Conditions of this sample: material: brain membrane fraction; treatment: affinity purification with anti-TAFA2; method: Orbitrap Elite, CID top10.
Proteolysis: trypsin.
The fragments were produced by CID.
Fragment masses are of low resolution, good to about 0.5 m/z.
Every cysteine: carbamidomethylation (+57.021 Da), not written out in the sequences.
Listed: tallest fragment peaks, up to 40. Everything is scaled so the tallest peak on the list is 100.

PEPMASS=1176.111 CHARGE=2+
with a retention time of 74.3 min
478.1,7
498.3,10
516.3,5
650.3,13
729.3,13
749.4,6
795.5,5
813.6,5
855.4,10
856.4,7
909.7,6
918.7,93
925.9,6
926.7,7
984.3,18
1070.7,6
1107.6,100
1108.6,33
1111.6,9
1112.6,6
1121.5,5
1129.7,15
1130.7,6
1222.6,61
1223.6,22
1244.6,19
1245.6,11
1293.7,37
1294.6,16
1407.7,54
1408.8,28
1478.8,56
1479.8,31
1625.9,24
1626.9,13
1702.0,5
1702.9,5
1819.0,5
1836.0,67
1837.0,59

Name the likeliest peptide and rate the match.
LVATMPLFANADPNFVTAMLSK
Assignment confidence: 0.99

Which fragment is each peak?
y4+: 478.1
b5-H2O+: 498.3
b5+: 516.3
y6+: 650.3
y7+: 749.4
y15++: 813.6
b8-H2O+: 855.4
y17-H2O++: 909.7
y17++: 918.7
b9-H2O+: 926.7
y18++: 984.3
y10+: 1107.6
y10+ 13C: 1108.6
b11-H2O+: 1111.6
b11+: 1129.7
b11+ 13C: 1130.7
y11+: 1222.6
y11+ 13C: 1223.6
b12+: 1244.6
b12+ 13C: 1245.6
y12+: 1293.7
y12+ 13C: 1294.6
y13+: 1407.7
y13+ 13C: 1408.8
y14+: 1478.8
y14+ 13C: 1479.8
y15+: 1625.9
y15+ 13C: 1626.9
b16+: 1702.0
b16+ 13C: 1702.9
y17-NH3+: 1819.0
y17+: 1836.0
y17+ 13C: 1837.0

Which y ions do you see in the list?
y4, y6, y7, y10, y11, y12, y13, y14, y15, y17 and y18.

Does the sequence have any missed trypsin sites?
There are none.